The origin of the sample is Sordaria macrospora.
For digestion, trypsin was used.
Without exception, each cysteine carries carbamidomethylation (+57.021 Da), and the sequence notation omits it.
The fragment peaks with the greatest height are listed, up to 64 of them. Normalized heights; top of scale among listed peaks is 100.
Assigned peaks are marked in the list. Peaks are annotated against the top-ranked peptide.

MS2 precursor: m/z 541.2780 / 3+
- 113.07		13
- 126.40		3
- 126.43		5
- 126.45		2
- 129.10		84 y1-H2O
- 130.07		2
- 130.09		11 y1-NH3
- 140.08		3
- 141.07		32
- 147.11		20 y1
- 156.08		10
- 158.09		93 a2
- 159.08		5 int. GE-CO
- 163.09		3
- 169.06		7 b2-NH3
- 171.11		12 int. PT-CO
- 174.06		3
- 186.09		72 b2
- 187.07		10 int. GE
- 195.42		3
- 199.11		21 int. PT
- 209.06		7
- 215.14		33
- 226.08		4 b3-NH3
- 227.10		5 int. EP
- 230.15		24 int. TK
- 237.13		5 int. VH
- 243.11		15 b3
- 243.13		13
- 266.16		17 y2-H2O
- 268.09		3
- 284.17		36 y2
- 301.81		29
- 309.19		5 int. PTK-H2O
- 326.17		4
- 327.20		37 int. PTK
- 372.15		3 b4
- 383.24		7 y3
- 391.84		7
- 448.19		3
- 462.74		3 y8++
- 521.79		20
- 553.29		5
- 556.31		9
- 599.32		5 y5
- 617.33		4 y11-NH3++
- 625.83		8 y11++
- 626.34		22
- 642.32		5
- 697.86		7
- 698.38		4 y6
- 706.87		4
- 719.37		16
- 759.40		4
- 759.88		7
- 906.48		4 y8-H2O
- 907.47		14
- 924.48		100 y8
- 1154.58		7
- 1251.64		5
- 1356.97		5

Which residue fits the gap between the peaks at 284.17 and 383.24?
The gap comes to 99.07. The residue that fits is valine (V), residue mass 99.07.

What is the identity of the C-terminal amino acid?
Lysine, i.e. K.

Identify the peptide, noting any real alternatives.
NAGEPTKPEVSEVHK, 99%

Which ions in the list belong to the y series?
y1, y2, y3, y5, y6, y8 and y11.